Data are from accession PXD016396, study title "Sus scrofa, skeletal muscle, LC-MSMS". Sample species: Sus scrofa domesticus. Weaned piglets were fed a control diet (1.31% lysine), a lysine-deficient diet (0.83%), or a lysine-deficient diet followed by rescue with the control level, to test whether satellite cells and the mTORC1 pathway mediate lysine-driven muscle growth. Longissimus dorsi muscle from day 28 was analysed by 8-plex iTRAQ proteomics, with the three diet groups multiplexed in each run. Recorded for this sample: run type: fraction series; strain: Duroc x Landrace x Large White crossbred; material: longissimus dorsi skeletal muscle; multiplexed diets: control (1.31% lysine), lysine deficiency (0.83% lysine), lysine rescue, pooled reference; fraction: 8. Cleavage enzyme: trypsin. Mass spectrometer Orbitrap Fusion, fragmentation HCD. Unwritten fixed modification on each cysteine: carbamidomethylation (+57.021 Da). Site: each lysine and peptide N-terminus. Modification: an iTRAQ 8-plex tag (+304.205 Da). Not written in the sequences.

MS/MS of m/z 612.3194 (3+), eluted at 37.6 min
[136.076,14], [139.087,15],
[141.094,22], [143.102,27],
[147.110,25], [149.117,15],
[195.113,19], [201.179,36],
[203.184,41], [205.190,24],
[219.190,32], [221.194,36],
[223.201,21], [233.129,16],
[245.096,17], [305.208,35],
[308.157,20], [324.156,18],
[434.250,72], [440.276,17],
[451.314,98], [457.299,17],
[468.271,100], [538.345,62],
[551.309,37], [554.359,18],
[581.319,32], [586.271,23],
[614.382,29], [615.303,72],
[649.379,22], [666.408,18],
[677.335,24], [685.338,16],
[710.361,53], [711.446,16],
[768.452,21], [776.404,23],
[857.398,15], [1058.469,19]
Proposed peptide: YM[Oxidation]PPEEGPYK (99%)
Modified residues: oxidation on M2 | Calculated monoisotopic mass: 1833.9432 Da | Bond coverage: 6 of 9 | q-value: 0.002 | Residues whose order the peaks leave open: P3-E6
Annotated peaks:
468.27	b1
451.31	y1
615.30	b2
551.31	b2-CH4SO
305.21	whole tag
614.38	y2
768.45	y4
440.28	a1
711.45	y3
136.08	imm(Y)